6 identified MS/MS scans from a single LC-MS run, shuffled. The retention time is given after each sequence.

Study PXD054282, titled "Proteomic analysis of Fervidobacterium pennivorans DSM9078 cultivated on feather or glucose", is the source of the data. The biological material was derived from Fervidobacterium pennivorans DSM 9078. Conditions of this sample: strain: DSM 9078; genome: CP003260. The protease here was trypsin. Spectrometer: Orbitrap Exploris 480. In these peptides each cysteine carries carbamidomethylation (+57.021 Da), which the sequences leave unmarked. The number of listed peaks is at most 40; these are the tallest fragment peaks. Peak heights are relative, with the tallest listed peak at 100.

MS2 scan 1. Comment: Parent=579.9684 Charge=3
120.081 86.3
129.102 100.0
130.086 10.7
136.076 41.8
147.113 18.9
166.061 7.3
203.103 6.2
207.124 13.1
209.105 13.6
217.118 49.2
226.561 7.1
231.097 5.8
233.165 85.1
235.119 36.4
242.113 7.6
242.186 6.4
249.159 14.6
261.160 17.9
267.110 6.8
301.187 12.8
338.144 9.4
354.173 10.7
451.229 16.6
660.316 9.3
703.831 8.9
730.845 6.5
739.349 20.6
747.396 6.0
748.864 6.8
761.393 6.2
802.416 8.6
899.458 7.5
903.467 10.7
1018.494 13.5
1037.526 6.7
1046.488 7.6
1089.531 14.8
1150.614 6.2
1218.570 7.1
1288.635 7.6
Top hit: LKAHELEESIHPHPT (99%)
Peak annotations: 217.118 (y2), 354.173 (y3), 451.229 (y4), 1046.488 (y9), 748.864 (y13^2), 242.186 (b2), 1037.526 (b9), 1150.614 (b10), 761.393 (b13^2)
RT: 25.3 min

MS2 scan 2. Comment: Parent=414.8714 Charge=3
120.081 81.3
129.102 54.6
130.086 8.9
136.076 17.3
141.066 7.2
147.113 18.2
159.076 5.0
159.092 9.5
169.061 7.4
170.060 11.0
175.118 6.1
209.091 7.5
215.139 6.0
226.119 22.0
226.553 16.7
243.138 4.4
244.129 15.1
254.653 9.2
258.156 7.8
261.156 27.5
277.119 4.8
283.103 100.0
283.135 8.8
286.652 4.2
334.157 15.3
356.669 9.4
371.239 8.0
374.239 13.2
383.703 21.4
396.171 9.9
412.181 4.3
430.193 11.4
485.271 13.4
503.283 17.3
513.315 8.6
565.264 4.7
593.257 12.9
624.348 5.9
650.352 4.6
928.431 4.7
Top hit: ADKDYFELNK (99%)
Peak annotations: 147.113 (y1), 261.156 (y2), 374.239 (y3), 503.283 (y4), 650.352 (y5), 430.193 (b4), 593.257 (b5), 129.102 (y1-H2O), 130.086 (y1-NH3), 244.129 (y2-NH3), 485.271 (y4-H2O), 243.138 (y4-H2O^2), 169.061 (b2-H2O), 412.181 (b4-H2O), 159.076 (a2), 565.264 (a5), 277.119 (FE internal), 120.081 (Imm-F), 136.076 (Imm-Y)
RT: 38.4 min

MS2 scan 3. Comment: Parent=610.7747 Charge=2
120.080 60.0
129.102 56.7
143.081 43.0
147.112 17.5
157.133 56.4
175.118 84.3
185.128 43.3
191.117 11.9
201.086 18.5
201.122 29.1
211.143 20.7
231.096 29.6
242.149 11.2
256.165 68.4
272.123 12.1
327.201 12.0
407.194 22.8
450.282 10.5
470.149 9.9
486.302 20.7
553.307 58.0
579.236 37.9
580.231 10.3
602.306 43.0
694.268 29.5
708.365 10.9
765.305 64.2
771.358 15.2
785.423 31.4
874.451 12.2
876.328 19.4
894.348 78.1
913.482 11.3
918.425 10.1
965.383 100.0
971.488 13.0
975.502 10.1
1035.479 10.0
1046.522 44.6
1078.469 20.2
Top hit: AALAEAN(+0.98)GDMEK (98%)
Peak annotations: 147.112 (y1), 407.194 (y3), 579.236 (y5), 694.268 (y6), 765.305 (y7), 894.348 (y8), 965.383 (y9), 1078.469 (y10), 143.081 (b2), 256.165 (b3), 327.201 (b4), 129.102 (y1-H2O), 876.328 (y8-H2O), 157.133 (AL-CO internal), 185.128 (AL internal), 201.086 (AE internal), 272.123 (AEA internal)
RT: 28.5 min

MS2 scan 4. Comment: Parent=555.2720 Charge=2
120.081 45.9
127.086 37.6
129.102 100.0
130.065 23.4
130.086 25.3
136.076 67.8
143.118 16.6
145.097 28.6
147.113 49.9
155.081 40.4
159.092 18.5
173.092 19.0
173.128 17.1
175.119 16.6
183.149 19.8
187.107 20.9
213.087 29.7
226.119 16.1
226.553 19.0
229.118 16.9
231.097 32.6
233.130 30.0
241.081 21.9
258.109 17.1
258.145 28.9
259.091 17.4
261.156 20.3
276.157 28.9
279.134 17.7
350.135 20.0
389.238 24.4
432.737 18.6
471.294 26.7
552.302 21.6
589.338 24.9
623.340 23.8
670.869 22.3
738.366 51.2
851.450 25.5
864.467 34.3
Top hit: EELDAYIEK (99%)
Peak annotations: 147.113 (y1), 276.157 (y2), 389.238 (y3), 552.302 (y4), 623.340 (y5), 738.366 (y6), 851.450 (y7), 259.091 (b2), 129.102 (y1-H2O), 130.086 (y1-NH3), 258.145 (y2-H2O), 241.081 (b2-H2O), 231.097 (a2), 350.135 (DAY internal), 136.076 (Imm-Y)
RT: 50.1 min

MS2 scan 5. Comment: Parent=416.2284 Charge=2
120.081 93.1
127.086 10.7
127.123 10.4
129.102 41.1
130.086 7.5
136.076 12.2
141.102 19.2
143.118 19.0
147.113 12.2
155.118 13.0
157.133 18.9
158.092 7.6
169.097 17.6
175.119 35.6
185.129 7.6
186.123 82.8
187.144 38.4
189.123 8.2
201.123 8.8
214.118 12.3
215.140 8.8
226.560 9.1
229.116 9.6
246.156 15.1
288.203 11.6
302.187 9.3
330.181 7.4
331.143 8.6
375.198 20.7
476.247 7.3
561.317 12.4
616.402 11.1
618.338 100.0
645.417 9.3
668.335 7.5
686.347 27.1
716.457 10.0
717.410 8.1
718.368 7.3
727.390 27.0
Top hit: NVGCLLR (98%)
Peak annotations: 175.119 (y1), 288.203 (y2), 561.317 (y4), 618.338 (y5), 717.410 (y6), 214.118 (b2), 158.092 (y1-NH3), 186.123 (a2), 331.143 (GCL internal)
RT: 36.5 min

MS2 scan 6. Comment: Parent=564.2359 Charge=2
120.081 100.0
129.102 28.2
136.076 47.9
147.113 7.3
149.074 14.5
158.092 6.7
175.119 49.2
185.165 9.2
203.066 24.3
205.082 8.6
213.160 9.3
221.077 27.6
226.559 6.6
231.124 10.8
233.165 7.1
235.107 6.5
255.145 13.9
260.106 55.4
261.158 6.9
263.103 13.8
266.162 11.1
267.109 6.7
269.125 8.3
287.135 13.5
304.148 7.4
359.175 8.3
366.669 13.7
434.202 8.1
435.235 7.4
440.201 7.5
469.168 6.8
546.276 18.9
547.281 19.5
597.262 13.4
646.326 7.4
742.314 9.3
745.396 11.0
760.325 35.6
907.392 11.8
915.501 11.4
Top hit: KHESDYFDS (98%)
Peak annotations: 221.077 (y2), 266.162 (b2), 597.262 (b5), 760.325 (b6), 907.392 (b7), 203.066 (y2-H2O), 742.314 (b6-H2O), 235.107 (FD-CO internal), 263.103 (FD internal), 267.109 (HE internal), 469.168 (HESD internal), 120.081 (Imm-F), 136.076 (Imm-Y)
RT: 22.7 min